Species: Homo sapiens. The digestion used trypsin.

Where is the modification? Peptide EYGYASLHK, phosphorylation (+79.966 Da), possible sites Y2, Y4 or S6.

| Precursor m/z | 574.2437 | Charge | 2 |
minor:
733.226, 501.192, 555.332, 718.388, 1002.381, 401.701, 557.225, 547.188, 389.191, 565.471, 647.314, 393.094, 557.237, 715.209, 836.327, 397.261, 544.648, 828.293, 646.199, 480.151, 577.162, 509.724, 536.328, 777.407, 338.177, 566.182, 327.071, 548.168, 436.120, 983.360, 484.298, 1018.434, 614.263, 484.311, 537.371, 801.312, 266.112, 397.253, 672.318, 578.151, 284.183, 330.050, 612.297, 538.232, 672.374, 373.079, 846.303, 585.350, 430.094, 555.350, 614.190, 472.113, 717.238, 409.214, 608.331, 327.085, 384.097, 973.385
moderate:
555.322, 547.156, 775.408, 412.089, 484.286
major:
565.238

It is on Y2, making the peptide EY(ph)GYASLHK. Judged by b2 at 373.079, y6 at 718.388 and y7 at 775.408, the fit is to Y2 and not to Y4. Putting the modification on Y2 matches y4 at 484.286, y5 at 555.322 and y7 at 775.408; putting it on S6 does not.

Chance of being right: 0.99
What each peak is: 373.079: b2 | 397.253: y3 | 412.089: b3-H2O | 430.094: b3 | 484.286: y4 | 501.192: b8^2+ | 509.724: y8^2+ | 555.322: y5 | 565.238: parent-H2O^2+ | 646.199: b5-H2O | 718.388: y6 | 733.226: b6-H2O | 775.408: y7 | 846.303: b7-H2O | 983.360: b8-H2O | 1018.434: y8